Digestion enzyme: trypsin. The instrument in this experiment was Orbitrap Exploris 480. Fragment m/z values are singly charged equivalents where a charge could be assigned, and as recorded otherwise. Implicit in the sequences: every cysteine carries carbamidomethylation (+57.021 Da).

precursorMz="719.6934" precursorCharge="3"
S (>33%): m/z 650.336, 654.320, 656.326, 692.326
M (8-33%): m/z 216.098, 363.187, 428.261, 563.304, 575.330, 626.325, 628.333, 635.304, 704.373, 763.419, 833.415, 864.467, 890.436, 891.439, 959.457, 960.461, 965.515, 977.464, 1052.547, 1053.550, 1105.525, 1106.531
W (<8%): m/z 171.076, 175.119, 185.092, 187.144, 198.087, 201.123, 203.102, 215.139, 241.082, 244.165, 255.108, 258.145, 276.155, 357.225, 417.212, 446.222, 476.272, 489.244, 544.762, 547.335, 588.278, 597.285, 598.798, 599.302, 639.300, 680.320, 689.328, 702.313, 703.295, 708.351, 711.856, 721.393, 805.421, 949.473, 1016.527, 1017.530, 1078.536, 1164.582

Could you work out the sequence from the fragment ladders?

The precursor at m/z 719.6934 with charge 3+ has a neutral mass of 2156.058 Da.

Series: y; read from: C-terminus; start: water plus a proton (19.018):
y2 276.155: +257.137 = possibly E + K, or R + T (order not shown)
y3 363.187: +87.032 = S
y4 476.272: +113.085 = L/I
y5 563.304: +87.032 = S
y6 650.336: +87.032 = S
y7 763.419: +113.083 = L/I
y8 864.467: +101.048 = T
y9 965.515: +101.048 = T
y10 1052.547: +87.032 = S
Between the last y ion and the whole peptide (MH+): 1104.52 = an unresolved gap

b ladder, starting at 1.007 for a proton, read from the N-terminus:
b? 357.225: +356.218 = an unresolved gap
b? 428.261: +71.036 = A
b? 575.330: +147.069 = F
b? 704.373: +129.043 = E
b? 833.415: +129.042 = E
b? 890.436: +57.021 = G
b? 977.464: +87.028 = S
b? 1105.525: +128.061 = Q

Partial sequence: (356.218 Da)AFEEGSQSTTLSSLS(257.137 Da). Any L could be I.

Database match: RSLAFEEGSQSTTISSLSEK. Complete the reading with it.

RSL weighs 356.217, for the gap of 356.218.
EK weighs 257.138, for the gap of 257.137.
Its calculated mass is 2156.060 Da, and the precursor gives 2156.058.

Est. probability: 99%
Labelled peaks:
internal-TT-18: 185.092
internal-TI-28: 187.144
internal-SQ-18: 198.087
internal-SL: 201.123
internal-TT: 203.102
internal-TI: 215.139
internal-SQ: 216.098
y2-18: 258.145
y2: 276.155
b3: 357.225
y3: 363.187
b7^2+: 417.212
b4: 428.261
y4: 476.272
a5: 547.335
y5: 563.304
b5: 575.330
y6: 650.336
y13-17^2+: 654.320
b6: 704.373
y7: 763.419
a7: 805.421
b7: 833.415
y8: 864.467
b8: 890.436
b8 iso1: 891.439
a9: 949.473
b9-18: 959.457
b9-18 iso1: 960.461
y9: 965.515
b9: 977.464
y10: 1052.547
y10 iso1: 1053.550
b10: 1105.525
b10 iso1: 1106.531